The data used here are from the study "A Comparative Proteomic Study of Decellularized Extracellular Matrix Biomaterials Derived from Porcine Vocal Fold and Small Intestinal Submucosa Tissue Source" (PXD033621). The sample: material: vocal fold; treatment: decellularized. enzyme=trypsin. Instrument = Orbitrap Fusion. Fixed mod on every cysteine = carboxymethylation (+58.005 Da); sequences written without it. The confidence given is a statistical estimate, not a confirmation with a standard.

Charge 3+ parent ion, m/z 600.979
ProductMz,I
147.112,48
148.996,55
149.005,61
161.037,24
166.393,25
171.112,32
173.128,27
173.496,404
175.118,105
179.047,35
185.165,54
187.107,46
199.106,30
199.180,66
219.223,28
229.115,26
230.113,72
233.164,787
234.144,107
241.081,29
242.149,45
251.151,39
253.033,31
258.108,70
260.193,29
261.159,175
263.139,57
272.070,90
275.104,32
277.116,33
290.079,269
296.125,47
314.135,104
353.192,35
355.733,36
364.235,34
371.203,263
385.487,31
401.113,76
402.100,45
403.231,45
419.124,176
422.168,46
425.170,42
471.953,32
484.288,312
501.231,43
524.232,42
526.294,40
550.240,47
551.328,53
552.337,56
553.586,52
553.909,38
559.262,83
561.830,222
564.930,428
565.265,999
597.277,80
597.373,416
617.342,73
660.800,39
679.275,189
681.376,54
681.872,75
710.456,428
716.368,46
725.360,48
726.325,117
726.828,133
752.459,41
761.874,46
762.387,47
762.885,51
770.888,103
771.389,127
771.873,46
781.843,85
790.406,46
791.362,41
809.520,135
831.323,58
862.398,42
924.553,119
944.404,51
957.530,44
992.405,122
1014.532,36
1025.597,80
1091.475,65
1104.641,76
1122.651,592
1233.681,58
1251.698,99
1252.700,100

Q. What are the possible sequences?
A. FICQEPTDVIIIHSK, probability 99%

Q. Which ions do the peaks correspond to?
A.
y1: 147.112
y2: 234.144
y3: 371.203
y4: 484.288
y5: 597.373
y6: 710.456
y6++: 355.733
y7: 809.520
y8: 924.553
y9: 1025.597
y10: 1122.651
y10++: 561.830
y11: 1251.698
y13++: 770.888
b2: 261.159
b3: 422.168
b4: 550.240
b5: 679.275
b8: 992.405
b9: 1091.475
y3-H2O: 353.192
y10-H2O: 1104.641
y11-H2O: 1233.681
y11-H2O++: 617.342
y12-H2O++: 681.376
y12-NH3++: 681.872
y13-H2O++: 761.874
a2: 233.164
internal PT-CO: 171.112
internal PT: 199.106
internal QE-CO: 230.113
internal IH: 251.151
internal QE: 258.108
internal IC: 275.104
internal CQ: 290.079
internal PTD-H2O: 296.125
internal PTD: 314.135
internal IIH: 364.235
internal CQE-H2O: 401.113
internal CQE: 419.124
y13++ 13C: 771.389
y11 13C: 1252.700

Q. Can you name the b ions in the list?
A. b2, b3, b4, b5, b8 and b9.

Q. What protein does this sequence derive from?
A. Aminopeptidase (A0A8D2C8D7), residues 107 to 121 (other genes whose proteins hold it: 6).